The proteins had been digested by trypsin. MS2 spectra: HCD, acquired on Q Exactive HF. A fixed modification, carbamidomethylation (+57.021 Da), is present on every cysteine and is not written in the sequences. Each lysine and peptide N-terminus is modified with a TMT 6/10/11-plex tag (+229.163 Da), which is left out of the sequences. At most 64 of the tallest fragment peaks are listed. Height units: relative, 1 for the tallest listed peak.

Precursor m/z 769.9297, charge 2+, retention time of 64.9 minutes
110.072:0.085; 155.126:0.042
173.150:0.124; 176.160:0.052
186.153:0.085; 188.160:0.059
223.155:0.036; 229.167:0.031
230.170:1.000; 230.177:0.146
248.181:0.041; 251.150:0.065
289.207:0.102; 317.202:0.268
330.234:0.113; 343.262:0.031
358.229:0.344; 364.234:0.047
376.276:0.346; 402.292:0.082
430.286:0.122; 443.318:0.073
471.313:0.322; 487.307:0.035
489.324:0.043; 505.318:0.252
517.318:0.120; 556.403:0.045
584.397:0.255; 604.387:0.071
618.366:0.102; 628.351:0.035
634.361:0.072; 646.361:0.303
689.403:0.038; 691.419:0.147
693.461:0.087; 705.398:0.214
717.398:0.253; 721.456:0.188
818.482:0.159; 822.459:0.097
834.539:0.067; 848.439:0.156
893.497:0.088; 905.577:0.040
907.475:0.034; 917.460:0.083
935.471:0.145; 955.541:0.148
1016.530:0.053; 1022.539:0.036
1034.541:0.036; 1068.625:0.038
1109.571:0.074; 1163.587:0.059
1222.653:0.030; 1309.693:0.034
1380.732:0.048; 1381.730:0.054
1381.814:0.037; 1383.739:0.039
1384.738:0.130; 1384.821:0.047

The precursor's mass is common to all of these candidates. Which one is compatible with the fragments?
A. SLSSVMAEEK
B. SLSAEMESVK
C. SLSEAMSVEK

SLSEAMSVEK, listed as C.

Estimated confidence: very strong, 99%
Peak labels: 230.170 is whole tag; 376.276 is y1+; 646.361 is b4+; 317.202 is b1+; 717.398 is b5+; 505.318 is y2+; 848.439 is b6+; 691.419 is y4+; 935.471 is b7+; 430.286 is b2+; 517.318 is b3+; 289.207 is a1+; 618.366 is a4+; 822.459 is y5+; 893.497 is y6+; 917.460 is b7-H2O+; 402.292 is a2+; 1109.571 is y8+; 604.387 is y3+; 1163.587 is b9+; 1016.530 is b8-H2O+; 489.324 is a3+; 689.403 is a5+; 1034.541 is b8+; 1022.539 is y7+; 487.307 is y2-H2O+; 628.351 is b4-H2O+; 907.475 is a7+; 1222.653 is y9+
Probable second peptide in the scan: QLLHLAEEK, 2+, precursor 769.97. Ions: 471.313 is b2+; 584.397 is b3+; 634.361 is y3+; 705.398 is y4+; 721.456 is b4+; 818.482 is y5+; 834.539 is b5+; 905.577 is b6+; 955.541 is y6+; 1068.625 is y7+